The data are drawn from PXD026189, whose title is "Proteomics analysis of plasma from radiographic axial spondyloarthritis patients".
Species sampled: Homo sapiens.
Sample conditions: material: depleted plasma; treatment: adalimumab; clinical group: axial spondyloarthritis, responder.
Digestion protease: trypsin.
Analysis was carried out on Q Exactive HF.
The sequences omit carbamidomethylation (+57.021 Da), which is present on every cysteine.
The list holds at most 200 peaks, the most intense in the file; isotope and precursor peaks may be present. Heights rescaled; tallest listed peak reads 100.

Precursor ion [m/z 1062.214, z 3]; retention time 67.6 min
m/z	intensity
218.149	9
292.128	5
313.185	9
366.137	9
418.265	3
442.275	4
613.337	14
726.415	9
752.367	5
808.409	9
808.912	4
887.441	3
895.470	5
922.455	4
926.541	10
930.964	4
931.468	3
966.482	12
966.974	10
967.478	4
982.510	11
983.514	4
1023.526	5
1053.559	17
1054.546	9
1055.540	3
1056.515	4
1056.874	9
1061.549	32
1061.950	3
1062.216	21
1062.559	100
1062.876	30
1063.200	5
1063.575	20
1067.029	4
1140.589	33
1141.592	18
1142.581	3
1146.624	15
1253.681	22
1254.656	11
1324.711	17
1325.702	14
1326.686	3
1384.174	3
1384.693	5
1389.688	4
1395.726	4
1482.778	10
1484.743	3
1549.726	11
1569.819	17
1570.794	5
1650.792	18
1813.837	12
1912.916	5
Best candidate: GAYQNNEIKHIYAISSAALSASYKADTVAK
P(correct): 90%
Modified residues: none | Backbone bonds with an ion: 12 of 29 | Organism: Homo sapiens | Observed mass: 3183.620 Da | Residues the ladder does not order: G1-Y3, Q4-I14, S22-A25, T27-V28, A29-K30
Annotation: y2 at 218.149 | y4 at 418.265 | y9 at 982.510 | y10 at 1053.559 | y11 at 1140.589 | y12 at 1253.681 | y13 at 1324.711 | y14 at 1395.726 | y15 at 1482.778 | y16 at 1569.819 | b3 at 292.128 | b14²⁺ at 808.409 | b17²⁺ at 930.964 | b18²⁺ at 966.482 | b25²⁺ at 1326.686 | b26²⁺ at 1384.174 | b13-H2O at 1484.743 | b17-NH3²⁺ at 922.455 | p³⁺ at 1062.216 | b14²⁺ iso1 at 808.912 | b17²⁺ iso1 at 931.468 | y9 iso1 at 983.514 | y11 iso1 at 1141.592